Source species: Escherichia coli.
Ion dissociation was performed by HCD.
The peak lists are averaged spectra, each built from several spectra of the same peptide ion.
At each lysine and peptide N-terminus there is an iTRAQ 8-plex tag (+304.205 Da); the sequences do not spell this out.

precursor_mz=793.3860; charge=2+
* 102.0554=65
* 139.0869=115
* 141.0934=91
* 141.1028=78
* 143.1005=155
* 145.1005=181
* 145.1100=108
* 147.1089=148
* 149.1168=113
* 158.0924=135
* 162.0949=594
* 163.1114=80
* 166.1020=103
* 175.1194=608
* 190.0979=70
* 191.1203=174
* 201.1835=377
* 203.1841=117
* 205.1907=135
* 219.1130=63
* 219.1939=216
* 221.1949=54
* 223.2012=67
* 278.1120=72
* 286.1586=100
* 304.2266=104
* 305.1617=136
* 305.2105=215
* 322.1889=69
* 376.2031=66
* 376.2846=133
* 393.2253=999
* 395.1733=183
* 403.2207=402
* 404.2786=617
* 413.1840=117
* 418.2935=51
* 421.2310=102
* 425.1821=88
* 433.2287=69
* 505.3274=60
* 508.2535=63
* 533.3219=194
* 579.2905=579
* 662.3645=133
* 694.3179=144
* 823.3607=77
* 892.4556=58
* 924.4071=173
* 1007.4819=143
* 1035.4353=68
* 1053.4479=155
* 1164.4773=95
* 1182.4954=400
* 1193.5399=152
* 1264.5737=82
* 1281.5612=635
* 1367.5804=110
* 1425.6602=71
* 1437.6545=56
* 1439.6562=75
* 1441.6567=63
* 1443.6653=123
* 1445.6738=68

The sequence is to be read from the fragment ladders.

The precursor ion (m/z 793.3860, charge 2+) has a neutral mass of 1584.757 Da.

From the C-terminus, the y series, with water plus one proton (19.018) as its origin:
y1 175.1194: +156.1016 = R
y2 322.1889: +147.0695 = F
y3 393.2253: +71.0364 = A
y4 508.2535: +115.0282 = D
y5 579.2905: +71.0370 = A
y6 694.3179: +115.0274 = D
y7 823.3607: +129.0428 = E
y8 924.4071: +101.0464 = T
y9 1053.4479: +129.0408 = E
y10 1182.4954: +129.0475 = E
What is left from the last y ion to MH+: 403.27 = V with the terminal +304.21

b ladder as read from the N-terminus, with a proton (1.007) as the base:
b1 404.2786: +403.2713 = V with the terminal +304.21
b2 533.3219: +129.0433 = E
b3 662.3645: +129.0426 = E
b5 892.4556: +230.0911 = perhaps E + T, or M + V (order unknown)
b6 1007.4819: +115.0263 = D
b8 1193.5399: +186.0580 = perhaps A + D, or E + G (order unknown)
b9 1264.5737: +71.0338 = A
The last b ion falls 303.18 short of MH+ minus water, which corresponds to perhaps F + R (order unknown)

Sequence matched: VEETEDADAFR (theoretical mass 1584.757 Da).

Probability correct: 0.99
Matched peaks: 393.2253 is y3, 404.2786 is b1, 175.1194 is y1, 579.2905 is y5, 1182.4954 is y10, 305.2105 is intact tag, 533.3219 is b2, 191.1203 is AF-CO internal, 924.4071 is y8, 1053.4479 is y9, 1193.5399 is b8, 694.3179 is y6, 1007.4819 is b6, 305.1617 is y2-NH3, 158.0924 is y1-NH3, 376.2846 is a1, 662.3645 is b3, 1164.4773 is y10-H2O, 1264.5737 is b9, 823.3607 is y7, 322.1889 is y2, 1035.4353 is y9-H2O, 376.2031 is y3-NH3, 102.0554 is imm. E, 219.1130 is AF internal, 508.2535 is y4, 505.3274 is a2, 892.4556 is b5